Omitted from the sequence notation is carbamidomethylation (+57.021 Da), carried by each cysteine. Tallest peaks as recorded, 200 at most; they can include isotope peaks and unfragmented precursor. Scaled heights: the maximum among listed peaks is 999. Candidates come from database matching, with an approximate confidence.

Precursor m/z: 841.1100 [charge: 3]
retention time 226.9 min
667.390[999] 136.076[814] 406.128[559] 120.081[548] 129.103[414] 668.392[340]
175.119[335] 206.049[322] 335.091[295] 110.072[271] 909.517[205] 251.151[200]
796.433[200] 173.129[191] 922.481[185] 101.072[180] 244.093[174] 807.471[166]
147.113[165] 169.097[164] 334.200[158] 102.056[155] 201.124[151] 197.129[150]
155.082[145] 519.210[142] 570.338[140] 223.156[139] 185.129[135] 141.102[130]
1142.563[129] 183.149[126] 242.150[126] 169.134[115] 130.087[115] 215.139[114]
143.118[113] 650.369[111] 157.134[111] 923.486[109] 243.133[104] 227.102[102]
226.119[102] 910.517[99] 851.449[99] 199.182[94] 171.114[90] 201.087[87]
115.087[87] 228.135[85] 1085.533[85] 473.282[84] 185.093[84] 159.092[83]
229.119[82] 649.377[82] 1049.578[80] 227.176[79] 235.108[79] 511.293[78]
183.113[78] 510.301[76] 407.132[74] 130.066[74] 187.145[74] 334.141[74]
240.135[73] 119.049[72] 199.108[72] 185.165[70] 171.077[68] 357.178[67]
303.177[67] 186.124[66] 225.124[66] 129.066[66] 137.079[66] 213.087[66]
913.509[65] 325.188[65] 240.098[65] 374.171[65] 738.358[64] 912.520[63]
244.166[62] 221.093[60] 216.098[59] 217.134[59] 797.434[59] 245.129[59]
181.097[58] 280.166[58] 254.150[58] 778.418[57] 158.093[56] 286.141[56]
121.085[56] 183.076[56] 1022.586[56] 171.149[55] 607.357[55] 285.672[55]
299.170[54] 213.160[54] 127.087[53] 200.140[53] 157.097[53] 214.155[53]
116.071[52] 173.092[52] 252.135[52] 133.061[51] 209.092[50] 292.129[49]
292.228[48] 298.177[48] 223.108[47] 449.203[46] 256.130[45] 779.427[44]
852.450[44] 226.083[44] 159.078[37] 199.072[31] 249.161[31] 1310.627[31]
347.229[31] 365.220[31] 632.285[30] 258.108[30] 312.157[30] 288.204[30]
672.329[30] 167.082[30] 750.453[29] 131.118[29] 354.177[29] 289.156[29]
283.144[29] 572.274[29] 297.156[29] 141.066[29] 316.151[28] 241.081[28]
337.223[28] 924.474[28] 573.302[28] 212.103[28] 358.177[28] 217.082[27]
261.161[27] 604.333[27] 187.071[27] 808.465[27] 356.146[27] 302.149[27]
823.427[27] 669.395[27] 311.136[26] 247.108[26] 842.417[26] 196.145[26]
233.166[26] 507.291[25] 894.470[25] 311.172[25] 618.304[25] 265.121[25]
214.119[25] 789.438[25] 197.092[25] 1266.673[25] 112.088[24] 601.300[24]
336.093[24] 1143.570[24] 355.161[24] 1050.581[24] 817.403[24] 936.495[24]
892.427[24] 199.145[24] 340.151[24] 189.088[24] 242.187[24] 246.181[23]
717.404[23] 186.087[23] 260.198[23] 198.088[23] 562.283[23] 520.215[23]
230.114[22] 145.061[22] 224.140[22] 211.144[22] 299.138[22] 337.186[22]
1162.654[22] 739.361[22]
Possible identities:
- HLPFEGGLAYGIDQ(deam)LLEPPGLGAR	about even
- HLPFEGGLAYGIDQLLEPPGLGAR at M+1	about even
Either deamidation, or the instrument picked a heavier isotope.
Protein: Stabilin-1 (STAB1, Q9NY15)
Organism: Homo sapiens
Neutral mass: 2520.308 Da
Fragment assignments (top candidate): 102.056 = imm(E) | 110.072 = imm(H) | 112.088 = imm(R-NH3) | 120.081 = imm(F) | 121.085 = imm(F) M+1 | 136.076 = imm(Y) | 137.079 = imm(Y) M+1 | 158.093 = y1-NH3 | 175.119 = y1 | 223.156 = a2 | 226.083 = internal EGG-H2O | 228.135 = internal GGL | 242.150 = internal GLA | 244.093 = internal EGG | 251.151 = b2 | 252.135 = internal PPG | 285.672 = y6²⁺ | 286.141 = internal GID | 292.129 = internal AYG | 299.170 = internal GGLA | 303.177 = y3 | 325.188 = internal PGLG | 334.141 = internal FEG | 334.200 = y7²⁺ | 357.178 = internal EGGL | 365.220 = internal PPGL | 374.171 = internal PFE | 449.203 = internal YGID | 473.282 = y5 | 570.338 = y6 | 601.300 = internal PFEGGL | 650.369 = y7-NH3 | 667.390 = y7 | 668.392 = y7 M+1 | 669.395 = y7 M+2 | 738.358 = b7 | 739.361 = b7 M+1 | 778.418 = y8-H2O | 779.427 = y8-H2O M+1 | 796.433 = y8 | 797.434 = y8 M+1 | 851.449 = b8 | 852.450 = b8 M+1 | 909.517 = y9 | 910.517 = y9 M+1 | 922.481 = b9 | 923.486 = b9 M+1 | 1142.563 = b11 | 1143.570 = b11 M+1 | 1266.673 = y12

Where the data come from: Sample origin: Homo sapiens. Sample details: strain: HUVEC (primary human umbilical vein endothelial cells); material: endothelial cells; treatment: interleukin 1-beta; extract: cytoplasmic fraction; method: Q Exactive, data-dependent acquisition, label-free. The protease here was trypsin. The fragments were produced by HCD.